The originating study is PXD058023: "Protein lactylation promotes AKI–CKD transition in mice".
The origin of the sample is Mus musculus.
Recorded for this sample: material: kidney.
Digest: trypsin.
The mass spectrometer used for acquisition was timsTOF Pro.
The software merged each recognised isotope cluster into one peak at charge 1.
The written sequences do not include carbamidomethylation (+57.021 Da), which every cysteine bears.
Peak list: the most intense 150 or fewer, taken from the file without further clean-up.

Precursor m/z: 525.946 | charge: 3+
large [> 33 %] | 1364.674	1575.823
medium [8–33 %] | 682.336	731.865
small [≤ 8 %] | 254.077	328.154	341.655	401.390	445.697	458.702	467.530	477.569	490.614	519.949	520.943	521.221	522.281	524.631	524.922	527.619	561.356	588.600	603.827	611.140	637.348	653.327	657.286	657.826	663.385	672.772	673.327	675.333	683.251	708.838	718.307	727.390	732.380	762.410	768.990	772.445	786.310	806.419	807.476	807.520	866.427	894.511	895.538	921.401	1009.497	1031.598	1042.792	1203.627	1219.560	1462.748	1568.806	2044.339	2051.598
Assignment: LVCGDHSFVK(+86.04)VTK
Probability: 70%
Competing matches: LVCGDHSFVKVTK(+86.04) 20%
The site of the modification is ambiguous.
Observed mass: 1574.816 Da
Annotation under the best match:
561.36: y4
894.51: y7
1031.60: y8
1203.63: y10
682.34: y11++
1462.75: y12
731.87: y12++
341.66: b6++
458.70: b8++
673.33: y11-H2O++
519.95: prec-H2O+++
1575.82: prec